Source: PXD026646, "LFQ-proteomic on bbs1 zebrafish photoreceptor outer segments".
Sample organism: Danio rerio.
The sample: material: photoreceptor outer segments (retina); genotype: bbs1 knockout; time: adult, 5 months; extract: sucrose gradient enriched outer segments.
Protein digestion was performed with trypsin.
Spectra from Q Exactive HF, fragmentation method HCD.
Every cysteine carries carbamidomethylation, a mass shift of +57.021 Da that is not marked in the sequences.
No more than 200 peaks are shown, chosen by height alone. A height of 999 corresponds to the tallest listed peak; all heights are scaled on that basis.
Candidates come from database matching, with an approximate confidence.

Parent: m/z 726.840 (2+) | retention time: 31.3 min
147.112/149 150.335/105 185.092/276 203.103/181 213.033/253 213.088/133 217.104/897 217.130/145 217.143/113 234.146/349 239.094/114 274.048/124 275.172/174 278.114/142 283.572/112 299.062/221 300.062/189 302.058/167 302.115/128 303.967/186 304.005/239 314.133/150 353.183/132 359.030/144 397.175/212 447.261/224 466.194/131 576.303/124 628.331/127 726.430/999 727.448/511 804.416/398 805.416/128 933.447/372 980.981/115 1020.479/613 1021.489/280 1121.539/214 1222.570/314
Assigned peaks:
147.112  y(1) +K
234.146  y(2) +S
447.261  y(4) +NV
576.303  y(5) +E
804.416  y(7) +DL
933.447  y(8) +E
1020.479  y(9) +S
1121.539  y(10) +T
1222.570  y(11) +T
213.088  b(2)-H2O
314.133  b(3)-H2O
203.103  a(2)
805.416  y(7) M+1
1021.489  y(9) M+1
Proposed peptides:
1. ETTTSEDLENVSK (very high)
Mods: none
Molecular formula: C58H97N15O28
Calculated mass: 1451.6627 Da
Species: Danio rerio
Precursor neutral mass: 1451.665 Da
Residues whose order the peaks leave open: E1-T2, D7-L8, N10-V11